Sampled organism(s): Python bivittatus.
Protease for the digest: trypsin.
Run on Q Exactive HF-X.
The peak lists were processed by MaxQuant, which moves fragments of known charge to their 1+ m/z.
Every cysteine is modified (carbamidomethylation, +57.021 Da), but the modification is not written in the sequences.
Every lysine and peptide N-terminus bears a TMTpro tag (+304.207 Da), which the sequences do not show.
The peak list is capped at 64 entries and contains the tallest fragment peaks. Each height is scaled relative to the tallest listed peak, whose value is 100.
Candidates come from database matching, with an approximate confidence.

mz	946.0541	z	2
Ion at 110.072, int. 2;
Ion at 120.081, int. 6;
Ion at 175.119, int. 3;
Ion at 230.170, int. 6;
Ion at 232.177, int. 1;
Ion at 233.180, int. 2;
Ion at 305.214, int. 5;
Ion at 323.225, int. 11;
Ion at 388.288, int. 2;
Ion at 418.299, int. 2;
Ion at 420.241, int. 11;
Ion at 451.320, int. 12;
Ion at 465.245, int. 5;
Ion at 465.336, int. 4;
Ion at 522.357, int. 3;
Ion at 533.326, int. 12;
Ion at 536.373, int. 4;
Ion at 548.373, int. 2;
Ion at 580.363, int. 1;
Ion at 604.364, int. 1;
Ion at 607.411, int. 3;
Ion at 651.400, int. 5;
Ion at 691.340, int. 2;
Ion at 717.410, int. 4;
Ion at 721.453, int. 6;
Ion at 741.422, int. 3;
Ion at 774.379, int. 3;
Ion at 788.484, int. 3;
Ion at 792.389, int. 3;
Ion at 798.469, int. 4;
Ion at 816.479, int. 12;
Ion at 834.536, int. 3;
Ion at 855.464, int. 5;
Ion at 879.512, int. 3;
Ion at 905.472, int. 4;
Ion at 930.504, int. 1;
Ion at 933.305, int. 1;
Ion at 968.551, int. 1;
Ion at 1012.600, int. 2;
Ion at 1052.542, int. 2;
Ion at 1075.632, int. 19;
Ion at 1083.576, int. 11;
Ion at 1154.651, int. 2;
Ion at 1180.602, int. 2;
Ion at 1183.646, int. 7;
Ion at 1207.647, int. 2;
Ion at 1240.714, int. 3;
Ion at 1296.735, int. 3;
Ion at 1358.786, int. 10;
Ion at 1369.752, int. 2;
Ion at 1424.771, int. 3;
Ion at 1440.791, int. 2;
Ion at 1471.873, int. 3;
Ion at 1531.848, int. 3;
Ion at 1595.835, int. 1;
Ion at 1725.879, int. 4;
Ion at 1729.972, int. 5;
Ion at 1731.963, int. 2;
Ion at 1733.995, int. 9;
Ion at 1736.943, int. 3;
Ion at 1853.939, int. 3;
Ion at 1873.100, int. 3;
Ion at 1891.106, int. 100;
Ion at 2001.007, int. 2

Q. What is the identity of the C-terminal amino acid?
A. K, that is, lysine.

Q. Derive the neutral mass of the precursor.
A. Take the m/z, subtract 1.00728, multiply what remains by 2, and you get 1890.094 Da.

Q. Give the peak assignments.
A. 451.320: y1 +K, 522.357: y2 +A, 651.400: y3 +E, 879.512: y5 +LD, 1075.632: y7 +PV, 1358.786: y10 +PSV, 1471.873: y11 +L, 420.241: b1 +D, 533.326: b2 +L, 717.410: b4 +PS, 816.479: b5 +V, 1012.600: b7 +PV, 1240.714: b9 +LD, 1369.752: b10 +E, 1440.791: b11 +A, 798.469: b5-H2O, 788.484: a5, 1891.106: precursor, 305.214: whole tag

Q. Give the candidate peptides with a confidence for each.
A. DLPSVPVLDEAK 99%